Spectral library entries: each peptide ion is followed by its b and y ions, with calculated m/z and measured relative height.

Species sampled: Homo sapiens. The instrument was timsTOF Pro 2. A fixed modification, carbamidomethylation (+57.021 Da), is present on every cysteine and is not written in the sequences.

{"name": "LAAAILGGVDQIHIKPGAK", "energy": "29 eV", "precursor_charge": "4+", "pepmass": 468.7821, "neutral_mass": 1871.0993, "msms": [[275.17,48.7,"y3"],[307.21,29.4,"y6 2+"],[327.20,54.8,"b4"],[372.22,61.4,"y4"],[375.73,91.2,"y7 2+"],[440.29,74.1,"b5"],[500.32,100.0,"y5"],[553.82,95.6,"y10 2+"],[603.35,57.5,"y11 2+"],[613.40,49.6,"y6"],[631.86,72.8,"y12 2+"],[660.38,64.9,"y13 2+"],[716.92,61.0,"y14 2+"],[750.46,61.4,"y7"],[863.55,59.2,"y8"]]}

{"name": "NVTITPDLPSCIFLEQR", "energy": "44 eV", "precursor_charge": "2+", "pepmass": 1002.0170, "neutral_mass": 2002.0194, "msms": [[428.25,68.7,"b4"],[432.22,22.1,"y3"],[529.30,100.0,"b5"],[545.30,48.7,"y4"],[854.46,64.9,"b8"],[965.49,52.1,"y7"],[1149.57,24.7,"y9"],[1474.74,37.3,"y12"],[1575.78,59.0,"y13"]]}

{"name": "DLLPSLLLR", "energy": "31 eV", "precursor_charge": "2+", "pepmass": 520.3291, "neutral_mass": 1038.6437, "msms": [[229.12,36.0,"b2"],[288.20,13.0,"y2"],[401.29,32.6,"y3"],[514.37,19.9,"y4"],[601.40,28.8,"y5"],[698.46,100.0,"y6"],[752.46,46.7,"b7"],[811.54,35.7,"y7"]]}

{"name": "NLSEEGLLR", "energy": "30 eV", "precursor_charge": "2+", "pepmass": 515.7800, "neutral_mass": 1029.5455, "msms": [[228.13,33.0,"b2"],[288.20,77.1,"y2"],[458.31,100.0,"y4"],[573.25,27.7,"b5"],[587.35,44.3,"y5"],[716.39,88.1,"y6"],[803.43,57.8,"y7"],[856.44,47.0,"b8"],[916.51,30.1,"y8"]]}

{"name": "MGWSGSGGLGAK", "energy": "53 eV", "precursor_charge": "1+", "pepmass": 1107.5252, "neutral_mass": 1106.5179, "msms": [[502.30,71.0,"y6"],[589.33,55.6,"y7"],[646.35,67.9,"y8"],[720.28,100.0,"b8"],[733.38,82.7,"y9"],[833.36,19.1,"b9"],[919.46,59.3,"y10"],[961.42,27.1,"b11"],[976.48,74.7,"y11"]]}

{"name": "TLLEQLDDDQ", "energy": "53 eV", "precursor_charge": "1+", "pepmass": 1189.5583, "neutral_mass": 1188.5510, "msms": [[328.22,35.2,"b3"],[457.27,40.6,"b4"],[492.16,39.8,"y4"],[585.32,60.7,"b5"],[605.24,47.8,"y5"],[698.41,100.0,"b6"],[733.30,61.0,"y6"],[813.44,26.9,"b7"],[862.34,21.2,"y7"],[928.46,14.0,"b8"],[975.43,33.0,"y8"],[1043.49,23.9,"b9"]]}

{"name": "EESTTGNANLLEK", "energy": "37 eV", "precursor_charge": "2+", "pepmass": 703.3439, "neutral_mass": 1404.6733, "msms": [[259.09,100.0,"b2"],[276.16,74.1,"y2"],[502.32,54.7,"y4"],[616.37,42.0,"y5"],[687.40,65.1,"y6"],[858.47,64.2,"y8"],[959.52,59.0,"y9"],[1147.60,45.3,"y11"]]}

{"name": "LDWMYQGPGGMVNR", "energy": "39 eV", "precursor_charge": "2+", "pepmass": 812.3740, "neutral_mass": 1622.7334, "msms": [[289.16,48.4,"y2"],[415.20,65.4,"b3"],[546.24,41.1,"b4"],[576.29,51.6,"y5"],[709.30,35.0,"b5"],[730.37,100.0,"y7"],[787.39,56.9,"y8"],[915.45,39.4,"y9"],[1078.51,15.4,"y10"]]}

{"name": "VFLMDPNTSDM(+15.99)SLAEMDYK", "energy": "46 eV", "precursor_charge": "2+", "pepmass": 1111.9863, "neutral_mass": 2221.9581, "msms": [[247.14,72.8,"b2"],[360.23,68.2,"b3"],[425.20,53.9,"y3"],[491.27,42.4,"b4"],[556.24,56.2,"y4"],[606.30,30.0,"b5"],[685.29,61.8,"y5"],[756.32,44.7,"y6"],[918.44,100.0,"b8"],[1103.47,71.9,"y9"],[1617.68,35.5,"y14"]]}

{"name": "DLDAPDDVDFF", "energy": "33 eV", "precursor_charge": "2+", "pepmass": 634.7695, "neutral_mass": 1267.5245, "msms": [[229.12,74.2,"b2"],[313.15,100.0,"y2"],[415.18,70.9,"b4"],[627.26,73.5,"b6"],[742.29,96.8,"b7"],[841.36,41.9,"b8"],[854.36,86.5,"y7"],[956.38,59.4,"b9"],[1103.45,81.9,"b10"]]}